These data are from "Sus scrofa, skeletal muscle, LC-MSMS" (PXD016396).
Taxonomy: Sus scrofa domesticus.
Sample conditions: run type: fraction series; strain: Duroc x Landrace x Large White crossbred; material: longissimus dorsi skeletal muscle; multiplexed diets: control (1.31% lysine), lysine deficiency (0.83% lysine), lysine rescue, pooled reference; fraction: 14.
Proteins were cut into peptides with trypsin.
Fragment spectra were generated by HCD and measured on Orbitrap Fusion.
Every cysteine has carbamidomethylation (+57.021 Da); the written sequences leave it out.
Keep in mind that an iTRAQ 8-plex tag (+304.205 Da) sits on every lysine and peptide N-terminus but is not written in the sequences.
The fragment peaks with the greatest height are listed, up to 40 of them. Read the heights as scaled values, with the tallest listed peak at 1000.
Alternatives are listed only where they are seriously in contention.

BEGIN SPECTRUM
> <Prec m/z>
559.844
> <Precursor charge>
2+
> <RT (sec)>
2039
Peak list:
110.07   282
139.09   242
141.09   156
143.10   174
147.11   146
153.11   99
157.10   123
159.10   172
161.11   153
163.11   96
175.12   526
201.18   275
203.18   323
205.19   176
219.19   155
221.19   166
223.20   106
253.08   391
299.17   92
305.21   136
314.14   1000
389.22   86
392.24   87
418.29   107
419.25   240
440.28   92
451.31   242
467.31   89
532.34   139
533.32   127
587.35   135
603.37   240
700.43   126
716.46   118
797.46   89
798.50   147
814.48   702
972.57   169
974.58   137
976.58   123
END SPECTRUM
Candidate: NIAIVER
Est. probability: 0.98
Bonds covered: 5 of 6
Termini: one end was not made by the enzyme
Annotated peaks:
y1 175.12
y5 587.35
y6 700.43
b1 419.25
b2 532.34
b3 603.37
b4 716.46
b5-NH3 798.50